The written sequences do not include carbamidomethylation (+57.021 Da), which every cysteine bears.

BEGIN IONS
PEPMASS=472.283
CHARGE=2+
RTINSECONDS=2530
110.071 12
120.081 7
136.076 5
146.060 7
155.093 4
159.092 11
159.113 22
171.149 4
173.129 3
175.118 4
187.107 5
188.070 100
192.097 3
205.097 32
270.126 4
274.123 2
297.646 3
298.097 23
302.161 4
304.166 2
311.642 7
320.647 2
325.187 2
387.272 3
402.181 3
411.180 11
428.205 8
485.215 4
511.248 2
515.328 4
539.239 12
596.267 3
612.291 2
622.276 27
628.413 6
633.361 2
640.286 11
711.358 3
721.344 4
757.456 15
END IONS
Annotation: 159.113 a2; 175.118 y1; 187.107 b2; 387.272 y3; 515.328 y4; 628.413 y5; 757.456 y6
Candidate: SVELQLVR 99%
Molecular formula: C41H74N12O13
Share of listed intensity explained: 15%
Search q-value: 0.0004
Source protein: Vacuolar protein sorting-associated protein 26C (VPS26C, O14972)

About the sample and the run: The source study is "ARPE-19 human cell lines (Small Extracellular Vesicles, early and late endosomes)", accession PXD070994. The sample originates from Homo sapiens. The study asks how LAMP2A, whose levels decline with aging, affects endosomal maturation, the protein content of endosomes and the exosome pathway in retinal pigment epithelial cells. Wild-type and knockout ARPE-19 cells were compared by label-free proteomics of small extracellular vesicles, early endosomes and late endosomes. The sample: strain: ARPE-19; material: late endosomes; genotype: wild type. Digestion of the proteins employed trypsin. The experiment used Q Exactive HF as its mass spectrometer.